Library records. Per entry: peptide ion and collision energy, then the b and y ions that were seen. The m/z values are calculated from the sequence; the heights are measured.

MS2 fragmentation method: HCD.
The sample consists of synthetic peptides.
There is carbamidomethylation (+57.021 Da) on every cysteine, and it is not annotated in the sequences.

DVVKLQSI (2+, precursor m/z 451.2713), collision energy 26
mz 132.102 intensity 0.141 <y_1>
mz 215.103 intensity 0.449 <b_2>
mz 219.134 intensity 0.231 <y_2>
mz 314.171 intensity 0.038 <b_3>
mz 344.224 intensity 0.013 <y_6++>
mz 347.193 intensity 0.038 <y_3>
mz 442.266 intensity 0.051 <b_4>
mz 460.277 intensity 0.051 <y_4>
mz 555.350 intensity 0.051 <b_5>
mz 588.372 intensity 0.231 <y_5>
mz 683.409 intensity 0.141 <b_6>
mz 687.440 intensity 1.000 <y_6>
mz 770.441 intensity 0.115 <b_7>

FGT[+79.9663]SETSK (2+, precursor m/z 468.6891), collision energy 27
mz 147.113 intensity 0.200 <y_1>
mz 205.097 intensity 0.800 <b_2>
mz 234.145 intensity 0.220 <y_2>
mz 335.193 intensity 0.350 <y_3>
mz 386.111 intensity 0.280 <b_3>
mz 464.235 intensity 0.210 <y_4>
mz 551.267 intensity 0.870 <y_5>
mz 602.186 intensity 0.030 <b_5>
mz 732.281 intensity 0.250 <y_6>
mz 789.303 intensity 1.000 <y_7>

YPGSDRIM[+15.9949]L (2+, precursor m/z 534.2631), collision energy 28
mz 261.123 intensity 0.060 <b_2>
mz 279.137 intensity 0.020 <y_2>
mz 452.731 intensity 1.000 <y_8++>
mz 468.716 intensity 0.030 <b_8++>
mz 548.323 intensity 0.010 <y_4>
mz 663.349 intensity 0.020 <y_5>
mz 676.305 intensity 0.010 <b_6>
mz 750.381 intensity 0.040 <y_6>
mz 789.389 intensity 0.010 <b_7>
mz 807.403 intensity 0.330 <y_7>
mz 904.456 intensity 0.140 <y_8>

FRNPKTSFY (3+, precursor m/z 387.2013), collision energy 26
mz 182.081 intensity 1.000 <y_1>
mz 304.177 intensity 0.140 <b_2>
mz 322.187 intensity 0.080 <b_5++>
mz 329.150 intensity 0.020 <y_2>
mz 372.711 intensity 0.070 <b_6++>
mz 416.227 intensity 0.190 <b_7++>
mz 418.220 intensity 0.360 <b_3>
mz 489.761 intensity 0.110 <b_8++>
mz 515.273 intensity 0.070 <b_4>
mz 643.367 intensity 0.370 <b_5>
mz 744.415 intensity 0.050 <b_6>
mz 831.447 intensity 0.080 <b_7>

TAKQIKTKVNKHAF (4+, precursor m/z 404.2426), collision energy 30
mz 166.086 intensity 1.000 <y_1>
mz 173.092 intensity 0.391 <b_2>
mz 237.123 intensity 0.406 <y_2>
mz 335.716 intensity 0.058 <b_6++>
mz 374.182 intensity 0.304 <y_3>
mz 422.245 intensity 0.101 <y_7++>
mz 429.246 intensity 0.261 <b_4>
mz 450.287 intensity 0.275 <b_8++>
mz 459.949 intensity 0.217 <b_12+++>
mz 472.769 intensity 0.406 <y_8++>
mz 481.293 intensity 0.928 <y_12+++>
mz 483.628 intensity 0.348 <b_13+++>
mz 504.972 intensity 0.797 <y_13+++>
mz 536.817 intensity 0.246 <y_9++>
mz 593.359 intensity 0.232 <y_10++>
mz 616.320 intensity 0.188 <y_5>
mz 620.890 intensity 0.130 <b_11++>
mz 657.388 intensity 0.348 <y_11++>
mz 715.389 intensity 0.188 <y_6>
mz 944.531 intensity 0.072 <y_8>

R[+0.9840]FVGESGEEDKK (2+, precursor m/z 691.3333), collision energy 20
mz 147.113 intensity 0.090 <y_1>
mz 275.208 intensity 0.440 <y_2>
mz 305.161 intensity 0.270 <b_2>
mz 390.235 intensity 0.060 <y_3>
mz 404.229 intensity 0.300 <b_3>
mz 461.251 intensity 0.030 <b_4>
mz 489.722 intensity 0.010 <y_9++>
mz 519.277 intensity 0.060 <y_4>
mz 539.257 intensity 0.100 <y_10++>
mz 590.293 intensity 0.080 <b_5>
mz 612.791 intensity 1.000 <y_11++>
mz 677.325 intensity 0.020 <b_6>
mz 705.341 intensity 0.090 <y_6>
mz 792.373 intensity 0.200 <y_7>
mz 863.389 intensity 0.020 <b_8>
mz 921.416 intensity 0.060 <y_8>
mz 978.437 intensity 0.390 <y_9>
mz 992.432 intensity 0.020 <b_9>
mz 1077.506 intensity 0.290 <y_10>
mz 1107.459 intensity 0.190 <b_10>
mz 1224.574 intensity 0.040 <y_11>
mz 1235.554 intensity 0.020 <b_11>